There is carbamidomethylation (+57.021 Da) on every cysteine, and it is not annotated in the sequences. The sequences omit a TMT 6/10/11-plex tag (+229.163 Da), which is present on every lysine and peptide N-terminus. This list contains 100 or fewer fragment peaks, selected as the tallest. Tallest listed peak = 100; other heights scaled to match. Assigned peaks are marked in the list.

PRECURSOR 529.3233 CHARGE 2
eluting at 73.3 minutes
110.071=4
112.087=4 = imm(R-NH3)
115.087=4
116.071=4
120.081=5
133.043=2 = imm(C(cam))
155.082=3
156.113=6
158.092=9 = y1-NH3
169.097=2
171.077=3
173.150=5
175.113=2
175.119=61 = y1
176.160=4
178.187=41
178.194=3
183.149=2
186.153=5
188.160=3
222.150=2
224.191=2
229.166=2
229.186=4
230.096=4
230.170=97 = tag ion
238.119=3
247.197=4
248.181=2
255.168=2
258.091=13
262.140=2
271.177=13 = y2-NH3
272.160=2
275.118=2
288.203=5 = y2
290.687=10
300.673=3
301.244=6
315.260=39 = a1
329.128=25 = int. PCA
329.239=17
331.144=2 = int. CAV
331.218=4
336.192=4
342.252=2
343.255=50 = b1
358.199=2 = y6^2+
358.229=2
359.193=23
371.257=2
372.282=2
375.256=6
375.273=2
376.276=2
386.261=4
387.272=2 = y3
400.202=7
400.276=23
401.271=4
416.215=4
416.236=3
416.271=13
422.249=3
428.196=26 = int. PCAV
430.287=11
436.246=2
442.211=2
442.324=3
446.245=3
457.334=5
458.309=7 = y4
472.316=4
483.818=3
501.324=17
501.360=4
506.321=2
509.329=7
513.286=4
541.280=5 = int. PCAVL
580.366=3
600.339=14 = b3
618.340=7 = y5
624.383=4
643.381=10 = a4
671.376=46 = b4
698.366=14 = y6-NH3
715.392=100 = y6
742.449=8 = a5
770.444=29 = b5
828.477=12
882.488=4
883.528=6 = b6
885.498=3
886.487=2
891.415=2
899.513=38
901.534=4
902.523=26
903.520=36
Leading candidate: LPCAVLR
Certainty: 0.99
Modifications: only the fixed ones; Monoisotopic mass: 1056.6317 Da; Precursor mass error: +0.4 ppm; Matched intensity: 54%; Bonds covered: 6 of 6; From protein: Protein THEM6 (THEM6, Q8WUY1); Taxon: Homo sapiens

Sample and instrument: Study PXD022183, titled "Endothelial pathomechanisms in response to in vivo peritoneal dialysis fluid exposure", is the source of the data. Biological source: Homo sapiens. The digesting enzyme was trypsin. Spectra from Q Exactive, fragmentation method HCD.